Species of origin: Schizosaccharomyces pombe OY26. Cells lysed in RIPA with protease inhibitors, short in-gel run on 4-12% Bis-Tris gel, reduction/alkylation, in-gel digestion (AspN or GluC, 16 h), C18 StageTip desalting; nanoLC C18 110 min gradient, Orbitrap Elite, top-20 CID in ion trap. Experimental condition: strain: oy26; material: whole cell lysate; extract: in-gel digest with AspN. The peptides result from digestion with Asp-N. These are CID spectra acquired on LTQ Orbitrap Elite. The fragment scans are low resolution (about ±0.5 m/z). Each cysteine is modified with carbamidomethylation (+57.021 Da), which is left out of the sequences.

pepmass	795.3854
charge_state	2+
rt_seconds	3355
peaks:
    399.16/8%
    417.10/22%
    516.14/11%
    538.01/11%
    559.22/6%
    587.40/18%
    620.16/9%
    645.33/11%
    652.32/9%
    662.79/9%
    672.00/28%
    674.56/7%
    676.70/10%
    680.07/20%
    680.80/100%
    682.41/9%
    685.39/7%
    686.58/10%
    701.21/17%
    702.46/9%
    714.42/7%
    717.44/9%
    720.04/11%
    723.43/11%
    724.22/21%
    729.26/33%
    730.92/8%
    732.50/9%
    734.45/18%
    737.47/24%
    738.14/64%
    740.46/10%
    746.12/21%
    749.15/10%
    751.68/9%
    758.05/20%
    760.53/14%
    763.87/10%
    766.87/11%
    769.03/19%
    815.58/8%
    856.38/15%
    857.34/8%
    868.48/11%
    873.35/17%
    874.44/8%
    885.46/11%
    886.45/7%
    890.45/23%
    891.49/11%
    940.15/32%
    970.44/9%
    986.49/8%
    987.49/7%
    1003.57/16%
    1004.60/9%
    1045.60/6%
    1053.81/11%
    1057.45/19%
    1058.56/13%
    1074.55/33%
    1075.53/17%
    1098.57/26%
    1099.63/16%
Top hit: DDWVAIRNKSSQNG (0.99)
Chemical formula: C66H104N22O24
Mass error: -2.0 ppm
Share of listed intensity explained: 47%
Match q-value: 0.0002
Protein match: Myosin-1 (myo1, Q9Y7Z8)
Measured neutral mass: 1588.756 Da
Residues whose order the peaks leave open: S10-G14
Fragment assignments:
620.16 y6
734.45 y7
890.45 y8
1003.57 y9
1074.55 y10
538.01 y10^2+
680.80 y12^2+
738.14 y13^2+
417.10 b3
516.14 b4
856.38 b7
970.44 b8
1098.57 b9
986.49 y9-NH3
399.16 b3-H2O
682.41 b6-H2O
559.22 a5
587.40 y11^2+ or b5
857.34 b7 iso1
891.49 y8 iso1
987.49 y9-NH3 iso1
1004.60 y9 iso1
1075.53 y10 iso1
1099.63 b9 iso1